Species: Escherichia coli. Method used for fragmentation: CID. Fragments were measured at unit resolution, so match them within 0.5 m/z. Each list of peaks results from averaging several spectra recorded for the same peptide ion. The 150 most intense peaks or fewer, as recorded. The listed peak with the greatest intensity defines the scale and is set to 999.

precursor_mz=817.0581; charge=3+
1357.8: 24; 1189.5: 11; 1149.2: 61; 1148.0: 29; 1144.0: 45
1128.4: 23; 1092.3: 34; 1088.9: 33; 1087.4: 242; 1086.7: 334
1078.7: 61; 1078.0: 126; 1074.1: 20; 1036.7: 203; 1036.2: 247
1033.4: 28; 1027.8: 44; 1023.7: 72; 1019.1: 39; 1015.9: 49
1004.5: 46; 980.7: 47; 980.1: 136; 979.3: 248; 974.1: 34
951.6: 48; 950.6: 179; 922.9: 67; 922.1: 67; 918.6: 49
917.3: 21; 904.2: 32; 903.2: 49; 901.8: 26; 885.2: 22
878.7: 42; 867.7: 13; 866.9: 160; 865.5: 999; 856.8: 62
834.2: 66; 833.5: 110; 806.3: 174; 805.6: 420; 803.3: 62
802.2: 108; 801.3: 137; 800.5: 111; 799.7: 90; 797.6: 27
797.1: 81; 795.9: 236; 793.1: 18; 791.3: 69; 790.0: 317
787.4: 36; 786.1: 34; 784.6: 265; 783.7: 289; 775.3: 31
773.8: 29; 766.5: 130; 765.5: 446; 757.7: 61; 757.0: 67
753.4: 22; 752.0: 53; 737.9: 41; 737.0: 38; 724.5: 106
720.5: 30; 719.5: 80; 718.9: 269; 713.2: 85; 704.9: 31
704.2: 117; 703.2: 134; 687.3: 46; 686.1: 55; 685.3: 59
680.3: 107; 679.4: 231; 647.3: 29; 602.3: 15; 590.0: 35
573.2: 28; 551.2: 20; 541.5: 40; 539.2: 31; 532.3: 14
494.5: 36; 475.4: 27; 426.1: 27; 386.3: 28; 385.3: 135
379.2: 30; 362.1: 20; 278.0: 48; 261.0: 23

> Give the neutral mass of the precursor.
2448.152 Da, i.e. (m/z − 1.00728) × 3.

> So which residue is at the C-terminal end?
The residue is arginine (R).

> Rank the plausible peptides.
#1 YNTNGGIVTGDGM(+15.99)GM(+15.99)ALSHGVPLR: confident, 99%

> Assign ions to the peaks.
865.5 y17++, 765.5 y7 or y15++, 1086.7 y22++, 979.3 y20++, 1036.2 y21++, 679.4 y13++, 950.6 y19++, 801.3 b8-H2O, 385.3 y3, 703.2 b7-NH3, 922.1 y18++, 278.0 b2, 737.0 y14++, 379.2 b3, 386.3 y3 13C, 1357.8 y13, 362.1 b3-NH3

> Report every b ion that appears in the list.
b2 and b3.

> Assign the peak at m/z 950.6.
The signal at m/z 950.6 corresponds to y19++, namely the last 19 residues (GIVTGDGMGMALSHGVPLR), charge 2+.